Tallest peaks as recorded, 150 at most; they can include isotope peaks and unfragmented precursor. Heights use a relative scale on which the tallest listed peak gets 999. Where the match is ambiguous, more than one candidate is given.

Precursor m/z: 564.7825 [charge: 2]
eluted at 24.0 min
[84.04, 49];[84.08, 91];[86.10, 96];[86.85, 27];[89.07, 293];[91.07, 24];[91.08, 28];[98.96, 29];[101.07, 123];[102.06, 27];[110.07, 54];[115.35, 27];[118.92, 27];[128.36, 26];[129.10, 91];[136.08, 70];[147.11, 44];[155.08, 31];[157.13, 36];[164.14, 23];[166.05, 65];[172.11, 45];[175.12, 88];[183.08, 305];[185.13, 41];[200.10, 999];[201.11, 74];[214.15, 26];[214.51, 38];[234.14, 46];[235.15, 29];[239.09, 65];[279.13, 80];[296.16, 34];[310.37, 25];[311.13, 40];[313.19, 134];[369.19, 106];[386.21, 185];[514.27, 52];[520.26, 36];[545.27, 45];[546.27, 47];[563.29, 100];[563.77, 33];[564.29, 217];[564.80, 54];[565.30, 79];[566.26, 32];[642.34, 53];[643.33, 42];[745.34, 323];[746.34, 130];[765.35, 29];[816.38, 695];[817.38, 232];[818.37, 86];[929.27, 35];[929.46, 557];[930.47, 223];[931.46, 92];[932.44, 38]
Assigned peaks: y1 175.12, y3 386.21, y4 514.27, y5 642.34, y6 745.34, y7 816.38, y8 929.46, b2 200.10, b3 313.19, y3-17 369.19, b2-17 183.08, b3-17 296.16, a2 172.11, int(IA-28) 157.13, int(IA) 185.13, imm. Q-17 84.04, imm. L/I 86.10, imm. Q 101.07, b2+i 201.11, y6+i 746.34, y7+i 817.38, y8+i 930.47
Potential peptides:
* AQIACQQPNR (prob. 99%)
Modifications: none; Formula: C45H77N17O15S; Monoisotopic mass: 1127.5506 Da; Explained intensity: 67%; Cleavages seen: 7 of 9; Order not shown by the fragments: A1-Q2, P8-N9

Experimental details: The proteins were cleaved with trypsin. Precursors were fragmented using HCD; instrument: Q Exactive HF.